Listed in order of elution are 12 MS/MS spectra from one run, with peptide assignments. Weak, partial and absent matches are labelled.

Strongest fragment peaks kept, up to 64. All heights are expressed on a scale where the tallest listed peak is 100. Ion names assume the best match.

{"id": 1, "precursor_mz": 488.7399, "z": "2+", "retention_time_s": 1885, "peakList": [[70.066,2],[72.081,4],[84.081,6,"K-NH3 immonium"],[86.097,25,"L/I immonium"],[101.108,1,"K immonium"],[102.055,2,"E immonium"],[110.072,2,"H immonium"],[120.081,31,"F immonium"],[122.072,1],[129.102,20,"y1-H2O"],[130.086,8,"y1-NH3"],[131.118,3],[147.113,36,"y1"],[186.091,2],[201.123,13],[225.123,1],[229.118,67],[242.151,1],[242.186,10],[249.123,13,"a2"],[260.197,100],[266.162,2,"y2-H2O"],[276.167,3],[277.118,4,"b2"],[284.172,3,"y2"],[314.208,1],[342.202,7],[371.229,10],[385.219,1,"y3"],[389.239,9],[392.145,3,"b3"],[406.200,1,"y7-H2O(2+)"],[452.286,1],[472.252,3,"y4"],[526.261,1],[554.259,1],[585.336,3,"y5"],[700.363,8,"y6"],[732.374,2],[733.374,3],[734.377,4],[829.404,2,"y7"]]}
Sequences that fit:
- FEDLSTHK	99%
Mods: none; Molecular formula: C43H65N11O15; Explained intensity: 42%; Source protein: ATP synthase subunit beta (atpD, D8DW44); Taxon: Segatella baroniae; Observed mass: 975.465 Da

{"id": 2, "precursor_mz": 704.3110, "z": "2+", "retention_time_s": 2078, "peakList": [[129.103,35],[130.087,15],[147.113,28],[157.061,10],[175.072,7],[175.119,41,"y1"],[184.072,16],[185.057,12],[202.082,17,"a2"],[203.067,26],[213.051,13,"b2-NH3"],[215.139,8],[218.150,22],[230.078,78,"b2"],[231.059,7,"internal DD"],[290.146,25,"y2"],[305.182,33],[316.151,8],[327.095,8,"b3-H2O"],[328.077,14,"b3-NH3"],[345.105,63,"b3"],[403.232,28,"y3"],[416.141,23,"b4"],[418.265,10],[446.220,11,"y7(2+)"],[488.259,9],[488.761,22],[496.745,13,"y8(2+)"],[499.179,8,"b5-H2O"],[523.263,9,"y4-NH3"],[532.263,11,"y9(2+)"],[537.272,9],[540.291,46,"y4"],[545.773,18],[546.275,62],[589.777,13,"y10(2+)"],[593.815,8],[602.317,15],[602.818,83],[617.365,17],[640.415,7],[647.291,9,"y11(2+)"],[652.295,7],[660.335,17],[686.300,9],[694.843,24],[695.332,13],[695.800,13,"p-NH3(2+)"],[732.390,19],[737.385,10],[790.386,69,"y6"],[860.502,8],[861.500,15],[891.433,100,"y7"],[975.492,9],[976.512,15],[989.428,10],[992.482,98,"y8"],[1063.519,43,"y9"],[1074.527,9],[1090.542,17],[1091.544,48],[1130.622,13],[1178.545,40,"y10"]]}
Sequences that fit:
- NDDATTSYHIDR	99%
Mods: none; Molecular formula: C57H86N18O24; Explained intensity: 52%; Source protein: Putative membrane protein (PBR_0437, D8DUF7); Taxon: Segatella baroniae; Observed mass: 1406.607 Da
Looks chimeric with: SDLNDKDAQLSAK (2+), giving y1 147.11, b2 203.07, y2 218.15, y3 305.18, b3 316.15, y4 418.27, y6 617.37, y7 732.39

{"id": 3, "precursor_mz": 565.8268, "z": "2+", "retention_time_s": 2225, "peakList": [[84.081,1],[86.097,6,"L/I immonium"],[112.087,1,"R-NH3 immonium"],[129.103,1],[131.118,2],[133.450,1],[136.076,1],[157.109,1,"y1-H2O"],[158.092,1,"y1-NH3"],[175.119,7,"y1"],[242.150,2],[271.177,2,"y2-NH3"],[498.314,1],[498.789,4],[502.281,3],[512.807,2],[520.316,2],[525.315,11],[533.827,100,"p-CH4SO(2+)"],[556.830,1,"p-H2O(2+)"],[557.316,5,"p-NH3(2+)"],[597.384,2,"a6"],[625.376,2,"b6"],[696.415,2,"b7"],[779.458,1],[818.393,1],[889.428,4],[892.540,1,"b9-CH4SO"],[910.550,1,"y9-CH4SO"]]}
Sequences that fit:
- RAQAVVAM(ox)LR	90%
Mods: oxidation on M8; Molecular formula: C47H87N17O13S; Explained intensity: 78%; Source protein: Major outer membrane protein OmpA (PBR_1963, D8DWD3); Taxon: Segatella baroniae; Observed mass: 1129.639 Da

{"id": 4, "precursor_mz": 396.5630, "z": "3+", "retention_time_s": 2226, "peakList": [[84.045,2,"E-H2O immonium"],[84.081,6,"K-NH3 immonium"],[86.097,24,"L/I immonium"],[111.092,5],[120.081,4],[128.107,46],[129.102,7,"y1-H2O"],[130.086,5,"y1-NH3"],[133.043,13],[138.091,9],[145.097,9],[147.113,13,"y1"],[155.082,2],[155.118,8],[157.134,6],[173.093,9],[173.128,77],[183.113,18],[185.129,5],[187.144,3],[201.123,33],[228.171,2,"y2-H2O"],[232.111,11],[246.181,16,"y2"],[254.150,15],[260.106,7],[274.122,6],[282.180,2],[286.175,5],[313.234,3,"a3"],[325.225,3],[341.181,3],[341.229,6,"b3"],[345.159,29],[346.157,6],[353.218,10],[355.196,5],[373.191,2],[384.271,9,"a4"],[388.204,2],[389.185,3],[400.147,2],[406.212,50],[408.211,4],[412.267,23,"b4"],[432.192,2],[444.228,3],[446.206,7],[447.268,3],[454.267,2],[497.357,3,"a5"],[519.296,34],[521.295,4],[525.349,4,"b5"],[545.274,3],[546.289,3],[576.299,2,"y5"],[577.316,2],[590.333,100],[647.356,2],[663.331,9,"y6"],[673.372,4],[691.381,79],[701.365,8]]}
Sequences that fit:
- RAIALSENSVK	90%
Mods: none; Molecular formula: C50H90N16O17; Explained intensity: 17%; Source protein: Cytidine/deoxycytidylate deaminase family protein (PBR_0962, D8DXB5); Taxon: Segatella baroniae; Observed mass: 1186.667 Da
Looks chimeric with: VTAIC(cam)VK (2+), giving b2 201.12, y3 406.21, y4 519.30, b5 545.27, y5 590.33, y6 691.38

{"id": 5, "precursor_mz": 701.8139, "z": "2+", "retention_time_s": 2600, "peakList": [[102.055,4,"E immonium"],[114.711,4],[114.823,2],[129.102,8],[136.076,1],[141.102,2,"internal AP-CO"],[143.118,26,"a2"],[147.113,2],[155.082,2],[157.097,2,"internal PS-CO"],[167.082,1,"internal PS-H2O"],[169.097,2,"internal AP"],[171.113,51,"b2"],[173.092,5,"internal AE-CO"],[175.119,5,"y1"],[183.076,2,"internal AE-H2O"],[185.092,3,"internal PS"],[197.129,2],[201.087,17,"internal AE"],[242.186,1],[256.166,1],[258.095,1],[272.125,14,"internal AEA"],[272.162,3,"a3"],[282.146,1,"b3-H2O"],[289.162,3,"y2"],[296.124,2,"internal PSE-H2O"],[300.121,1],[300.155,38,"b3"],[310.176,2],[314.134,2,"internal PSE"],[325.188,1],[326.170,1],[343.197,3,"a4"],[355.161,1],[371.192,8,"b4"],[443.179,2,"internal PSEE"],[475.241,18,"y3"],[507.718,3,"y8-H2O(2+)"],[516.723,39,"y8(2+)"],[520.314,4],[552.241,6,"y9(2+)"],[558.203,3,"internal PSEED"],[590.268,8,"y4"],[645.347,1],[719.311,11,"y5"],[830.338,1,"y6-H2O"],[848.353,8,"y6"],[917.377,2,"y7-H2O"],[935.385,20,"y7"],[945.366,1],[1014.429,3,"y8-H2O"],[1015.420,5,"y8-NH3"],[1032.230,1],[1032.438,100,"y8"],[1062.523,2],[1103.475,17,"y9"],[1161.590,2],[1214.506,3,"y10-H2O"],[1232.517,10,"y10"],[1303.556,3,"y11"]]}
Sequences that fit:
- VAEAPSEEDWNR	99%
Mods: none; Molecular formula: C59H87N17O23; Explained intensity: 92%; Source protein: Beta-galactosidase (PBR_1041, D8DSW0); Taxon: Segatella baroniae; Observed mass: 1401.613 Da

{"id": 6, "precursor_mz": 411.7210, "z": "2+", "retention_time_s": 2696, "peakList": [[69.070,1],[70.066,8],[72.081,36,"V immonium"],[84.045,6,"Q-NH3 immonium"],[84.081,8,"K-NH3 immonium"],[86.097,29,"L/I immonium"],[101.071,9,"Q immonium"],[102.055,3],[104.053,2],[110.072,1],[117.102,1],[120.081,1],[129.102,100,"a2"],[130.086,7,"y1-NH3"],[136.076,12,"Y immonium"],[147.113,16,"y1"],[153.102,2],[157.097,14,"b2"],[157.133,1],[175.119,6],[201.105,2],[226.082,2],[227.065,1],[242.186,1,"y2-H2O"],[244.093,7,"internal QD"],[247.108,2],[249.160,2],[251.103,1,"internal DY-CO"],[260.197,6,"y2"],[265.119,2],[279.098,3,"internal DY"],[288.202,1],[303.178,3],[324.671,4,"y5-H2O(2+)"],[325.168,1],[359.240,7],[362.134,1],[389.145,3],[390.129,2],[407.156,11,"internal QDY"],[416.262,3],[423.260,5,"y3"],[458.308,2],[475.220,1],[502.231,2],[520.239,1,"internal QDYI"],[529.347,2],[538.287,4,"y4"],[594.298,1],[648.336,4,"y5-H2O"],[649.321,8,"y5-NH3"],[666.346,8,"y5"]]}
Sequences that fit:
- GVQDYIK	99%
Mods: none; Molecular formula: C37H59N9O12; Explained intensity: 82%; Source protein: 3-methyl-2-oxobutanoate hydroxymethyltransferase (panB, D8DSU4); Taxon: Segatella baroniae; Observed mass: 821.427 Da

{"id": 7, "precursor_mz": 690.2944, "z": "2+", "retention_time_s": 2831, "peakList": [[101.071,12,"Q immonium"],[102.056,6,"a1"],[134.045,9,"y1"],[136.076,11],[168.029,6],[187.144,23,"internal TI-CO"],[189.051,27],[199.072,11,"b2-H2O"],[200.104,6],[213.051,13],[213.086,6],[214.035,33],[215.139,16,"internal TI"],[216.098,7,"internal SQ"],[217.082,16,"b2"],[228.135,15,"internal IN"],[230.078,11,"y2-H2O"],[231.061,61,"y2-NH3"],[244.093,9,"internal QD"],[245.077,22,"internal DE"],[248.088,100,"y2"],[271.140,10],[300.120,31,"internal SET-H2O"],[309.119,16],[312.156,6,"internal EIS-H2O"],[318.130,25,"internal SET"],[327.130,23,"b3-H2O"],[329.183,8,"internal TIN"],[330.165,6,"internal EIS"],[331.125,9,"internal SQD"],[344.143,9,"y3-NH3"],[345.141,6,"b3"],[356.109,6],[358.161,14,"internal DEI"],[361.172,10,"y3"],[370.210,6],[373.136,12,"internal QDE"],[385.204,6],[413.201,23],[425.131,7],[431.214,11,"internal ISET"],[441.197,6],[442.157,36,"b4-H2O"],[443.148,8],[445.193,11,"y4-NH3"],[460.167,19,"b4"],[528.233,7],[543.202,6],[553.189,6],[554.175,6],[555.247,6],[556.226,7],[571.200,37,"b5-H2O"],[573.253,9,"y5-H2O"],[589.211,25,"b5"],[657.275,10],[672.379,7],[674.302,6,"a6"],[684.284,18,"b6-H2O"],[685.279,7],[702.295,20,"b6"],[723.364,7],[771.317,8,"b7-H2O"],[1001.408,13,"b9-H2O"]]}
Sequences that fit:
- ESQDEISETIND	99%
Mods: none; Molecular formula: C54H86N14O28; Explained intensity: 73%; Source protein: Uncharacterized protein (PBR_2609, D8DYW4); Taxon: Segatella baroniae; Observed mass: 1378.574 Da

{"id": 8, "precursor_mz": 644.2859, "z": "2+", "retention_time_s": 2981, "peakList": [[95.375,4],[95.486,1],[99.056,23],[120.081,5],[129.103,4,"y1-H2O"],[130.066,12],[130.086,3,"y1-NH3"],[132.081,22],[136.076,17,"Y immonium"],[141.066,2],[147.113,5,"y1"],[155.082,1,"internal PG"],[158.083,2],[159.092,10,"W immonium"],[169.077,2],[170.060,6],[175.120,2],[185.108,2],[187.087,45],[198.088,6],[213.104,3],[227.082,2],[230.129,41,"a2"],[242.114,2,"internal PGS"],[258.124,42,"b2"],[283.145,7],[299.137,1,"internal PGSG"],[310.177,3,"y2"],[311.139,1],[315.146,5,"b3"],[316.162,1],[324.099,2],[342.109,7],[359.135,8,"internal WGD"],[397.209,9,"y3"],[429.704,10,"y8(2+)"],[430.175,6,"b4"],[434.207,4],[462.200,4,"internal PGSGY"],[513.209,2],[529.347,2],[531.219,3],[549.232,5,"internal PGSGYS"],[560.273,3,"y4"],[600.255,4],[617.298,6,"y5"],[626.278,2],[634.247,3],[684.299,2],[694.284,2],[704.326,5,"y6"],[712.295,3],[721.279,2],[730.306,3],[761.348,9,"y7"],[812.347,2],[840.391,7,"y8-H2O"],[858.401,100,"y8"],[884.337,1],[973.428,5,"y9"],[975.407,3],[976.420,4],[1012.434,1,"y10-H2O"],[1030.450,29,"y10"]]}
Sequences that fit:
- AWGDPGSGYSYK	99%
Mods: none; Molecular formula: C59H78N14O19; Explained intensity: 63%; Source protein: Putative lipoprotein (PBR_1496, D8DTR2); Taxon: Segatella baroniae; Observed mass: 1286.557 Da

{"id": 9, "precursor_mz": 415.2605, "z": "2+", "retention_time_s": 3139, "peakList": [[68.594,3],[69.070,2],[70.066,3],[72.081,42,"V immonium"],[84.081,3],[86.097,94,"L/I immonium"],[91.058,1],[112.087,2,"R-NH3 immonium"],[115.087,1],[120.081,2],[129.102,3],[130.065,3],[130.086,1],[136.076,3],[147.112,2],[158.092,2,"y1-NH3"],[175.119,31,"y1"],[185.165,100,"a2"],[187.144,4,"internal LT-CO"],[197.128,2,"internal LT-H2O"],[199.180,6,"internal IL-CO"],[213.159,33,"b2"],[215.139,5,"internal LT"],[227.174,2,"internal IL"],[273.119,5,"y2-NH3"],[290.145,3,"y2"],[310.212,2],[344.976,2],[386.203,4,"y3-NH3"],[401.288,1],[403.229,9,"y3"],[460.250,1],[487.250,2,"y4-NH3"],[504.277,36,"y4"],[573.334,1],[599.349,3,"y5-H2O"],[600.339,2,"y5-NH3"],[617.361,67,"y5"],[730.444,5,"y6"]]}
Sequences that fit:
- VILTLDR	65%
- VIITLDR	35%
These differ only by I and L, which have the same mass.
Observed mass: 828.506 Da

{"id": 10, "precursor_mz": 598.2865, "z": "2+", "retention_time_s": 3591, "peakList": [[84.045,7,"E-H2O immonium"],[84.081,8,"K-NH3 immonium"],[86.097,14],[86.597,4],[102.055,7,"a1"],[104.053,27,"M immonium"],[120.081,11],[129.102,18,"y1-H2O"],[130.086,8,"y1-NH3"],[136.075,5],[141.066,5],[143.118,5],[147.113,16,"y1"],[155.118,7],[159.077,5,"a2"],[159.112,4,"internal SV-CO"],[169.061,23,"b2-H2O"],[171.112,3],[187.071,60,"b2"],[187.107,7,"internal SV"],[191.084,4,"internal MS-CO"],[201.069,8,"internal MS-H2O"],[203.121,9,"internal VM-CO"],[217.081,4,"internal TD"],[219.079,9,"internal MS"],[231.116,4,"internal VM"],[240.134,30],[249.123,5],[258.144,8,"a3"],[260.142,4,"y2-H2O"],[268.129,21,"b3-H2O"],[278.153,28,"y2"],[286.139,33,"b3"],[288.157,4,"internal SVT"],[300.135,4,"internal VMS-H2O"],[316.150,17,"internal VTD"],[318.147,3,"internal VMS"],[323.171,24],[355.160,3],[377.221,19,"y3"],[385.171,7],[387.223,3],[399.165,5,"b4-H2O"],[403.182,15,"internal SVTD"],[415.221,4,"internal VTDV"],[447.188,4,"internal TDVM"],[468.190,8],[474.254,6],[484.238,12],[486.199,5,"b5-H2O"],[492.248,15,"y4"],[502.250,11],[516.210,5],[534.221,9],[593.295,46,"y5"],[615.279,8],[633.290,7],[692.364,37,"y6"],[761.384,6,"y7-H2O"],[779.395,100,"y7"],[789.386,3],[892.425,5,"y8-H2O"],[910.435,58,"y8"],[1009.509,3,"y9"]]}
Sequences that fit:
- EGVMSVTDVMK	99%
Mods: none; Molecular formula: C49H86N12O18S2; Explained intensity: 77%; Source protein: Putative outer membrane efflux protein (PBR_2034, D8DWK0); Taxon: Segatella baroniae; Observed mass: 1194.558 Da

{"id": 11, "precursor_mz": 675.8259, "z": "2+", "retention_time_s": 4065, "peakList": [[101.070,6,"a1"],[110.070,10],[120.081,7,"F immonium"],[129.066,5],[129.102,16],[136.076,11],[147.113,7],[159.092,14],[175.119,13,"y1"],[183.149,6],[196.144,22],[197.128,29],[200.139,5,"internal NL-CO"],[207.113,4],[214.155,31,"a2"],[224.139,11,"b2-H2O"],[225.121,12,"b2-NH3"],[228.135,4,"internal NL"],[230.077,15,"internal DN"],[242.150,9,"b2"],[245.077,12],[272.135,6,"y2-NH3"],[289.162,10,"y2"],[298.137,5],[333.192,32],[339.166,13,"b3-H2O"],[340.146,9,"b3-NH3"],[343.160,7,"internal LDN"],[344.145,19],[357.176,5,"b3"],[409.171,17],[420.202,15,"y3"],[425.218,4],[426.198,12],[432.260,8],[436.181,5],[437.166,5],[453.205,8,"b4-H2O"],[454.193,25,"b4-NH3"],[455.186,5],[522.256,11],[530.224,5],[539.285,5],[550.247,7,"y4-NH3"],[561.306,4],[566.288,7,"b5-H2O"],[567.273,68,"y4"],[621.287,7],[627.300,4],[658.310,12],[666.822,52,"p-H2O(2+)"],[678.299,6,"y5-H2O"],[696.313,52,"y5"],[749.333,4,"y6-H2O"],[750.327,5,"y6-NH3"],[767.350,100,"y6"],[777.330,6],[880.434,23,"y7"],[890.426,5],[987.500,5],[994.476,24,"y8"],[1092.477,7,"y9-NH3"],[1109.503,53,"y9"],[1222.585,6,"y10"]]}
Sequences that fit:
- QLDNLAEFMNR	99%
Mods: none; Molecular formula: C57H91N17O19S; Explained intensity: 67%; Source protein: Uncharacterized protein (PBR_1982, D8DWF0); Taxon: Segatella baroniae; Observed mass: 1349.637 Da

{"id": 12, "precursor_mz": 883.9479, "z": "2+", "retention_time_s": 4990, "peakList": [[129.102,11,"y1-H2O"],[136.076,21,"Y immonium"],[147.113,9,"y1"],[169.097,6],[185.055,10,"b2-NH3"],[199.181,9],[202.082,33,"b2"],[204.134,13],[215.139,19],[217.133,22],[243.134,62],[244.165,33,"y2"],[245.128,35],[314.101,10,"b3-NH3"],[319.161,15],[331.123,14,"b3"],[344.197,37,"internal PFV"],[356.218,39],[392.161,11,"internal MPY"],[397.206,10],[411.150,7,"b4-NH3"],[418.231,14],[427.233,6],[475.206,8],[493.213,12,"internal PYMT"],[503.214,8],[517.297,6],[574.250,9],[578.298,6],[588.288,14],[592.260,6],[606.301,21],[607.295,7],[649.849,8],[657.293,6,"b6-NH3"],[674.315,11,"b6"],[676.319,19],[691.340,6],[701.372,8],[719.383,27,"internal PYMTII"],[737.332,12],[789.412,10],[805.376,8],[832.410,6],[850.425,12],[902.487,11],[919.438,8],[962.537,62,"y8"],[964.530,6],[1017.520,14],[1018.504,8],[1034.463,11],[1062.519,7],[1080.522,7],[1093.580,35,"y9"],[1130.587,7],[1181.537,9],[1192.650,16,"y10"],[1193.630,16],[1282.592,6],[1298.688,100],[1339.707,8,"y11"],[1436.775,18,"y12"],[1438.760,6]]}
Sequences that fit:
- SNEPFVMPYMTIIPK	99%
Mods: none; Molecular formula: C82H127N17O22S2; Explained intensity: 38%; Source protein: Uncharacterized protein (PBR_1730, D8DW09); Taxon: Segatella baroniae; Observed mass: 1765.881 Da

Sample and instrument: Sample: Segatella baroniae B14. Protein extraction, SDS-PAGE, in-gel tryptic digest, STAGE tips; nano-LC (C18, 110 min gradient) on Q Exactive HF-X, label-free quantification with MaxQuant. Sample details: strain: B14; material: cells; medium: M2-B. Digestion protease: trypsin. Peptides were fragmented with HCD.